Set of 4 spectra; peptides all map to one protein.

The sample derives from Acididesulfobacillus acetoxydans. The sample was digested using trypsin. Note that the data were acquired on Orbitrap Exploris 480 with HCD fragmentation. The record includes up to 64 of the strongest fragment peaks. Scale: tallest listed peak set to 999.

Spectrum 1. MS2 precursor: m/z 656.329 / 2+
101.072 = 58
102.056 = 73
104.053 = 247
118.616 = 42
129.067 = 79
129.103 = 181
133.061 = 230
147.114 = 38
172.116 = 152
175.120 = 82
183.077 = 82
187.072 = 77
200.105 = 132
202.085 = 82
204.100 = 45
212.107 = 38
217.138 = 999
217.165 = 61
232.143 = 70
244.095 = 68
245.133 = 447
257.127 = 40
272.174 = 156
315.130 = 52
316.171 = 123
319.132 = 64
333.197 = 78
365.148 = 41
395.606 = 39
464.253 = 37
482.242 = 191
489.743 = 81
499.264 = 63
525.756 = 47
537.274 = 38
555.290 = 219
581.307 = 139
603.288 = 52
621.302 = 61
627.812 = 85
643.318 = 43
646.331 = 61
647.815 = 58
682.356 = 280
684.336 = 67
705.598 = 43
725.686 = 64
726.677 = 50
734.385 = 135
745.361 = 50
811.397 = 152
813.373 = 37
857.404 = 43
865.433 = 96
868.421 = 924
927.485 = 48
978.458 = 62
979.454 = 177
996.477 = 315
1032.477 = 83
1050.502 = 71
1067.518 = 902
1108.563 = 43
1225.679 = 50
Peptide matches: {"MIAQGETVSYGR": "confident"}
Assignments:
101.072 = 58 [Q immonium]
102.056 = 73 [E immonium]
104.053 = 247 [M immonium]
118.616 = 42 [?]
129.067 = 79 [?]
129.103 = 181 [?]
133.061 = 230 [?]
147.114 = 38 [?]
172.116 = 152 [?]
175.120 = 82 [y1]
183.077 = 82 [?]
187.072 = 77 [int. GE]
200.105 = 132 [int. AQ]
202.085 = 82 [?]
204.100 = 45 [?]
212.107 = 38 [?]
217.138 = 999 [a2]
217.165 = 61 [?]
232.143 = 70 [y2]
244.095 = 68 [?]
245.133 = 447 [b2]
257.127 = 40 [int. AQG]
272.174 = 156 [?]
315.130 = 52 [int. QGE]
316.171 = 123 [b3]
319.132 = 64 [?]
333.197 = 78 [?]
365.148 = 41 [?]
395.606 = 39 [?]
464.253 = 37 [?]
482.242 = 191 [y4]
489.743 = 81 [y9-18^2+]
499.264 = 63 [?]
525.756 = 47 [?]
537.274 = 38 [?]
555.290 = 219 [?]
581.307 = 139 [y5]
603.288 = 52 [?]
621.302 = 61 [?]
627.812 = 85 [?]
643.318 = 43 [?]
646.331 = 61 [?]
647.815 = 58 [precursor-17^2+]
682.356 = 280 [y6]
684.336 = 67 [?]
705.598 = 43 [?]
725.686 = 64 [?]
726.677 = 50 [?]
734.385 = 135 [?]
745.361 = 50 [?]
811.397 = 152 [y7]
813.373 = 37 [?]
857.404 = 43 [?]
865.433 = 96 [?]
868.421 = 924 [y8]
927.485 = 48 [?]
978.458 = 62 [?]
979.454 = 177 [y9-17]
996.477 = 315 [y9]
1032.477 = 83 [?]
1050.502 = 71 [?]
1067.518 = 902 [y10]
1108.563 = 43 [?]
1225.679 = 50 [?]
Probable second peptide in the scan: SNYKQIMGADAN (2+, m/z 656.31): y1 133.06, b2 202.09, y2 204.10, b3 365.15, b5 621.30, b6 734.39, b7 865.43

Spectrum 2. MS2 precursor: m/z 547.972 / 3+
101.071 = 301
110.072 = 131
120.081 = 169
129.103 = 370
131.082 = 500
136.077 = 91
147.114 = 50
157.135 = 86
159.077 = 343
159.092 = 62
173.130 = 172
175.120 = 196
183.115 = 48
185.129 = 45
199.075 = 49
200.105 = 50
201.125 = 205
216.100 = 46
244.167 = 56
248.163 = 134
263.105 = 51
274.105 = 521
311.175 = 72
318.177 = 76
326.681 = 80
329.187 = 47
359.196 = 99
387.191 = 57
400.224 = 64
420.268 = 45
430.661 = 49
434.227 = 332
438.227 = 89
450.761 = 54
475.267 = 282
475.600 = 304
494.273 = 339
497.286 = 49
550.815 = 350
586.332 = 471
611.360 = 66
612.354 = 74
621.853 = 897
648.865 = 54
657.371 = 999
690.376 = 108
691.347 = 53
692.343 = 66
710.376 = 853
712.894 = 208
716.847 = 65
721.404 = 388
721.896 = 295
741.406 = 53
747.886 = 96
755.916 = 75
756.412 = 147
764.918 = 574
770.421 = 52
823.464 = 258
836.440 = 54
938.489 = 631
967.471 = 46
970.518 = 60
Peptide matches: {"LSQAAALSAAAVRQER": "fairly confident"}
Assignments:
101.071 = 301 [Q immonium]
110.072 = 131 [?]
120.081 = 169 [?]
129.103 = 370 [?]
131.082 = 500 [?]
136.077 = 91 [?]
147.114 = 50 [?]
157.135 = 86 [int. AL-28]
159.077 = 343 [?]
159.092 = 62 [?]
173.130 = 172 [a2]
175.120 = 196 [y1]
183.115 = 48 [b2-18]
185.129 = 45 [int. AL]
199.075 = 49 [?]
200.105 = 50 [int. QA]
201.125 = 205 [b2]
216.100 = 46 [int. SQ]
244.167 = 56 [?]
248.163 = 134 [?]
263.105 = 51 [?]
274.105 = 521 [?]
311.175 = 72 [b3-18]
318.177 = 76 [?]
326.681 = 80 [?]
329.187 = 47 [b3]
359.196 = 99 [?]
387.191 = 57 [?]
400.224 = 64 [b4]
420.268 = 45 [?]
430.661 = 49 [?]
434.227 = 332 [?]
438.227 = 89 [?]
450.761 = 54 [y8^2+]
475.267 = 282 [?]
475.600 = 304 [?]
494.273 = 339 [y9^2+]
497.286 = 49 [?]
550.815 = 350 [y10^2+]
586.332 = 471 [y11^2+]
611.360 = 66 [?]
612.354 = 74 [?]
621.853 = 897 [y12^2+]
648.865 = 54 [y13-17^2+]
657.371 = 999 [y13^2+]
690.376 = 108 [?]
691.347 = 53 [?]
692.343 = 66 [?]
710.376 = 853 [?]
712.894 = 208 [y14-17^2+]
716.847 = 65 [?]
721.404 = 388 [y14^2+]
721.896 = 295 [?]
741.406 = 53 [y6-17]
747.886 = 96 [?]
755.916 = 75 [y15-18^2+]
756.412 = 147 [y15-17^2+]
764.918 = 574 [y15^2+]
770.421 = 52 [?]
823.464 = 258 [?]
836.440 = 54 [?]
938.489 = 631 [b11-17]
967.471 = 46 [?]
970.518 = 60 [y9-17]
Probable second peptide in the scan: SADIYLGETK (2+, m/z 548.78): y1 147.11, b2 159.08, y2 248.16, b3 274.11, b4 387.19, y4 434.23, y6 710.38, y7 823.46

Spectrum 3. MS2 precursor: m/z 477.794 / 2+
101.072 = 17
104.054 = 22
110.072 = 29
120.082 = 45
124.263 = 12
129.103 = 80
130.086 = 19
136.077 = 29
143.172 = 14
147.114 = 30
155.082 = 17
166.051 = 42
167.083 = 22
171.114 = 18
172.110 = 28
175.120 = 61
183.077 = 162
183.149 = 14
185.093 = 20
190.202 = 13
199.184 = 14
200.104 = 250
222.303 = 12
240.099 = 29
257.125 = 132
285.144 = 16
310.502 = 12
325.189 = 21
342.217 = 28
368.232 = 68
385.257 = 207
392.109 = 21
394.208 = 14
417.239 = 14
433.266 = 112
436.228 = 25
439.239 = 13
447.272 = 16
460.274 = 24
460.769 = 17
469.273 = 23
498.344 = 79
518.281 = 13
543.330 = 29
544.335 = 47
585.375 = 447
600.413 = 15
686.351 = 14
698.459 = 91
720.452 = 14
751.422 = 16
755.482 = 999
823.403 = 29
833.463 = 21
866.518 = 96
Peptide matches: {"AQGLSIPLR": "confident"}
Assignments:
101.072 = 17 [Q immonium]
104.054 = 22 [?]
110.072 = 29 [?]
120.082 = 45 [?]
124.263 = 12 [?]
129.103 = 80 [?]
130.086 = 19 [?]
136.077 = 29 [?]
143.172 = 14 [?]
147.114 = 30 [?]
155.082 = 17 [?]
166.051 = 42 [?]
167.083 = 22 [?]
171.114 = 18 [int. GL]
172.110 = 28 [a2]
175.120 = 61 [y1]
183.077 = 162 [b2-17]
183.149 = 14 [?]
185.093 = 20 [?]
190.202 = 13 [?]
199.184 = 14 [?]
200.104 = 250 [b2]
222.303 = 12 [?]
240.099 = 29 [b3-17]
257.125 = 132 [b3]
285.144 = 16 [?]
310.502 = 12 [?]
325.189 = 21 [?]
342.217 = 28 [?]
368.232 = 68 [y3-17]
385.257 = 207 [y3]
392.109 = 21 [?]
394.208 = 14 [?]
417.239 = 14 [?]
433.266 = 112 [y8-18^2+]
436.228 = 25 [?]
439.239 = 13 [?]
447.272 = 16 [?]
460.274 = 24 [?]
460.769 = 17 [?]
469.273 = 23 [?]
498.344 = 79 [y4]
518.281 = 13 [?]
543.330 = 29 [?]
544.335 = 47 [?]
585.375 = 447 [y5]
600.413 = 15 [?]
686.351 = 14 [?]
698.459 = 91 [y6]
720.452 = 14 [?]
751.422 = 16 [?]
755.482 = 999 [y7]
823.403 = 29 [?]
833.463 = 21 [?]
866.518 = 96 [y8-17]

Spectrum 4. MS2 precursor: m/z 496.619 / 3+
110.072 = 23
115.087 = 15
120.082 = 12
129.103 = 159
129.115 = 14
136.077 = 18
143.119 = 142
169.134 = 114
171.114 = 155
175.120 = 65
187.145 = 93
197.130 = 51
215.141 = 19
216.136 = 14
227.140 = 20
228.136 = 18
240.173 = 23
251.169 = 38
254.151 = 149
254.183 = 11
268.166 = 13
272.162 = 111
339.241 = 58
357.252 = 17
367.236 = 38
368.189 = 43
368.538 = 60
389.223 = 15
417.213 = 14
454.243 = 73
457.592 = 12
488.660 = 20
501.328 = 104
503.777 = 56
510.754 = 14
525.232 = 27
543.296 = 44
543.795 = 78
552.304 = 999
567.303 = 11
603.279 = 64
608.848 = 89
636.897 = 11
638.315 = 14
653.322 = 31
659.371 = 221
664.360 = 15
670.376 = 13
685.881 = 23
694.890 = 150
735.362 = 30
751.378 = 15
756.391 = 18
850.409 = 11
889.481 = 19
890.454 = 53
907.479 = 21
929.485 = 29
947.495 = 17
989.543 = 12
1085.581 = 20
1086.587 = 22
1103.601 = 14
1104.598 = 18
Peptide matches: {"VATIPVGYADGLRR": "confident"}
Assignments:
110.072 = 23 [?]
115.087 = 15 [?]
120.082 = 12 [?]
129.103 = 159 [?]
129.115 = 14 [R immonium]
136.077 = 18 [Y immonium]
143.119 = 142 [a2]
169.134 = 114 [int. PV-28]
171.114 = 155 [b2]
175.120 = 65 [y1]
187.145 = 93 [int. TI-28]
197.130 = 51 [int. PV]
215.141 = 19 [int. TI]
216.136 = 14 [?]
227.140 = 20 [?]
228.136 = 18 [?]
240.173 = 23 [?]
251.169 = 38 [y4^2+]
254.151 = 149 [b3-18]
254.183 = 11 [?]
268.166 = 13 [?]
272.162 = 111 [b3]
339.241 = 58 [?]
357.252 = 17 [?]
367.236 = 38 [b4-18]
368.189 = 43 [?]
368.538 = 60 [?]
389.223 = 15 [?]
417.213 = 14 [int. PVGY]
454.243 = 73 [y8^2+]
457.592 = 12 [?]
488.660 = 20 [?]
501.328 = 104 [y4]
503.777 = 56 [y9^2+]
510.754 = 14 [?]
525.232 = 27 [?]
543.296 = 44 [y10-18^2+]
543.795 = 78 [y10-17^2+]
552.304 = 999 [y10^2+]
567.303 = 11 [?]
603.279 = 64 [int. PVGYAD]
608.848 = 89 [y11^2+]
636.897 = 11 [?]
638.315 = 14 [?]
653.322 = 31 [?]
659.371 = 221 [y12^2+]
664.360 = 15 [?]
670.376 = 13 [?]
685.881 = 23 [y13-18^2+]
694.890 = 150 [y13^2+]
735.362 = 30 [?]
751.378 = 15 [?]
756.391 = 18 [?]
850.409 = 11 [?]
889.481 = 19 [?]
890.454 = 53 [y8-17]
907.479 = 21 [y8]
929.485 = 29 [?]
947.495 = 17 [?]
989.543 = 12 [?]
1085.581 = 20 [?]
1086.587 = 22 [?]
1103.601 = 14 [y10]
1104.598 = 18 [y10 isotope]

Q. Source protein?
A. Alanine racemase (DEACI_1339, A0A8S0XB27).

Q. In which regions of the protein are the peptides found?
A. LSQAAALSAAAVRQER (105-120), AQGLSIPLR (190-198), MIAQGETVSYGR (253-264), VATIPVGYADGLRR (274-287).

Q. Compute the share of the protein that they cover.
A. The coverage comes to 51 of 371 residues, or 14%.